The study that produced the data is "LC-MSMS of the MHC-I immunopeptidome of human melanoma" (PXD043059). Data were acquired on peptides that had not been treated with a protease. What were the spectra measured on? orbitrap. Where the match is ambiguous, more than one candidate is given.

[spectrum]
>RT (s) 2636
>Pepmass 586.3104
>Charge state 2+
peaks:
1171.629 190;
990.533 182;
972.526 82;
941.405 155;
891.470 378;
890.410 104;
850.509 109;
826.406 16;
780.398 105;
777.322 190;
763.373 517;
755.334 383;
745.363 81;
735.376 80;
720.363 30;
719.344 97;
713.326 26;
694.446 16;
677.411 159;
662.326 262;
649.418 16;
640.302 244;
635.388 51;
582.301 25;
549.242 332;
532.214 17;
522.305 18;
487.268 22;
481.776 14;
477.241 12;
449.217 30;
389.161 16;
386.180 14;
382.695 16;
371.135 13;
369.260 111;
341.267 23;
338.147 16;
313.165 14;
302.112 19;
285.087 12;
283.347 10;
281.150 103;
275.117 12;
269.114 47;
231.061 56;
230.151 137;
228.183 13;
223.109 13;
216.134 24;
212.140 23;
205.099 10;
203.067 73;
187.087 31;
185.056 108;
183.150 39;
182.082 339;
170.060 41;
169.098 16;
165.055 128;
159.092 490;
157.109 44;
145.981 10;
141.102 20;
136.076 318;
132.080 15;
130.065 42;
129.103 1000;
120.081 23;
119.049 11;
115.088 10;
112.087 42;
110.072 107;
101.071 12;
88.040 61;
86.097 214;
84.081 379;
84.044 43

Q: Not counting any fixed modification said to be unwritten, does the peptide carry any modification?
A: No, none to report.

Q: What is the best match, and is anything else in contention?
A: RYNDITKVY (near certain)

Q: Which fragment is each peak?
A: 84.081 -> immonium K-NH3 | 86.097 -> immonium L/I | 88.040 -> immonium D | 112.087 -> immonium R-NH3 | 136.076 -> immonium Y | 182.082 -> y1 | 281.150 -> y2 | 532.214 -> b4-NH3 | 549.242 -> b4 | 662.326 -> b5 | 735.376 -> a6 | 745.363 -> b6-H2O | 763.373 -> b6 | 891.470 -> b7 | 972.526 -> b8-H2O | 990.533 -> b8